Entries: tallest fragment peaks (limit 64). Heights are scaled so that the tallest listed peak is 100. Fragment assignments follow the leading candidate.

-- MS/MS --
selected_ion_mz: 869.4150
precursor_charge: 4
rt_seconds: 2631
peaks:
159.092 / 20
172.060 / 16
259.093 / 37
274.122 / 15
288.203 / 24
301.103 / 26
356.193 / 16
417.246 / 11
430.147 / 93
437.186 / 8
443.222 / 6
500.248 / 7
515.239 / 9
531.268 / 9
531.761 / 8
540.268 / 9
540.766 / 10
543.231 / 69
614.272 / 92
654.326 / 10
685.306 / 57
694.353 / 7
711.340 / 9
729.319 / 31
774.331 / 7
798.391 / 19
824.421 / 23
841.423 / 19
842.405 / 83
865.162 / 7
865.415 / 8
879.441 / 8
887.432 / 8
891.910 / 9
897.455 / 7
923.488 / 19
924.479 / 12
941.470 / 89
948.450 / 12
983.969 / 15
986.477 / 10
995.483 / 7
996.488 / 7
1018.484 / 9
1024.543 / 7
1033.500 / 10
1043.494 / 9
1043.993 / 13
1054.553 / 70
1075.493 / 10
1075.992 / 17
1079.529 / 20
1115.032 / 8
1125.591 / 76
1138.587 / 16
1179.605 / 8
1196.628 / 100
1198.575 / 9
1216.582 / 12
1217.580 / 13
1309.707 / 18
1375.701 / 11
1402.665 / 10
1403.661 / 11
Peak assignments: {"159.09": "Imm-W", "288.20": "y2", "417.25": "y3", "531.27": "y8-H2O²⁺", "540.27": "y8²⁺", "540.77": "y8²⁺ isotope", "654.33": "b11-NH3²⁺", "694.35": "y5", "711.34": "b12-H2O²⁺", "841.42": "y6", "1024.54": "b9", "1043.49": "y16-CH4SO²⁺", "1043.99": "y16-CH4SO²⁺ isotope", "1075.49": "y16²⁺", "1075.99": "y16²⁺ isotope", "1079.53": "y8", "1138.59": "b10", "1198.58": "y9-H2O", "1216.58": "y9", "1217.58": "y9 isotope", "1402.67": "y10", "1403.66": "y10 isotope"}
Candidates:
  YPIEHGIITNWDDM(ox)EKIWHHTFYNELR with an M+1 precursor	fairly confident
Modified residues: oxidation on M14; Molecular formula: C160H225N41O45S; Theoretical neutral mass: 3472.6299 Da; Intensity explained: 19%; Bond coverage: 10 of 26; Observed mass: 3473.631 Da (M+1 peak); Residues the ladder does not order: Y1-T9, D12-I17, H20-T21, Y23-N24, L26-R27

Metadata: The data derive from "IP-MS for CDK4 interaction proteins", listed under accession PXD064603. The specimen is from Homo sapiens. Flag immunoprecipitation-mass spectrometry was used to find proteins that interact with CDK4, seeking deubiquitinases that control CDK4 stability. HEK-293T cells were transfected with Flag-tagged CDK4 or an empty Flag vector and the anti-Flag pull-downs were compared. Experimental condition: strain: HEK-293T; material: cells; genotype: Flag-CDK4 overexpression; treatment: anti-Flag immunoprecipitation; time: 48 h after transfection; extract: Flag M2-agarose pull-down, SDS-PAGE. The enzyme used for digestion was trypsin. The spectra come from Orbitrap Fusion Lumos, and fragmentation was by HCD.